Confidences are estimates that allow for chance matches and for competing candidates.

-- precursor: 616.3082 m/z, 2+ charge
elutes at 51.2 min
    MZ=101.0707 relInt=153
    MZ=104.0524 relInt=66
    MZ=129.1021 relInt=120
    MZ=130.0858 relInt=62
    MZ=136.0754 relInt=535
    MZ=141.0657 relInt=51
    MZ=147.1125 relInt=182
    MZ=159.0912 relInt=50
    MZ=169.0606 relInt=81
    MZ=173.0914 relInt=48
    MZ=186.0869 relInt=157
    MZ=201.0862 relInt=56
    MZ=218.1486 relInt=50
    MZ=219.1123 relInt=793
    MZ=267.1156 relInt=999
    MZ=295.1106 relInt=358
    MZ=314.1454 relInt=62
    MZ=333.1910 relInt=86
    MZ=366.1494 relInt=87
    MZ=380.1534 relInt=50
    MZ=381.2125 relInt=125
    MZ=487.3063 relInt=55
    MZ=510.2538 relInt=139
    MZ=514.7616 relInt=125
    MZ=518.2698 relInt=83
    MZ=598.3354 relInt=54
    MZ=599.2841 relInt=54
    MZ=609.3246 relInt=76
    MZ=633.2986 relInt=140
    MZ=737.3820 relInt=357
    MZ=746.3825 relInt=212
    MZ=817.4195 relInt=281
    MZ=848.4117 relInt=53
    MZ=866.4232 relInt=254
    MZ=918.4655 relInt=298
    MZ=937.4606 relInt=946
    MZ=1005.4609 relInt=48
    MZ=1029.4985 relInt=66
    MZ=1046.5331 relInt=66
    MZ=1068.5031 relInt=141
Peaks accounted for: 147.1125 [y1 +K], 333.1910 [y2 +W], 518.2698 [y4 +NA], 633.2986 [y5 +D], 746.3825 [y6 +L], 817.4195 [y7 +A], 918.4655 [y8 +T], 1046.5331 [y9 +Q], 186.0869 [b2 +AN], 314.1454 [b3 +Q], 129.1021 [y1-H2O], 130.0858 [y1-NH3], 1029.4985 [y9-NH3], 514.7616 [y9-H2O^2], 169.0606 [b2-NH3], 101.0707 [immonium Q], 159.0912 [immonium W]
Sequence: ANQTALDNAWK - 99%
Modified residues: none
Formula: C53H82N16O18
Backbone bonds with an ion: 8 of 10
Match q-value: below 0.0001
Apparently also in the isolation window: YMAEGAVEYAK (2+, m/z 616.28): 218.1486 [y2], 295.1106 [b2], 366.1494 [b3], 381.2125 [y3], 510.2538 [y4], 609.3246 [y5], 737.3820 [y7], 866.4232 [y8], 937.4606 [y9], 1068.5031 [y10]

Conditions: enzyme=trypsin. Acquired on Orbitrap Exploris 480 with HCD.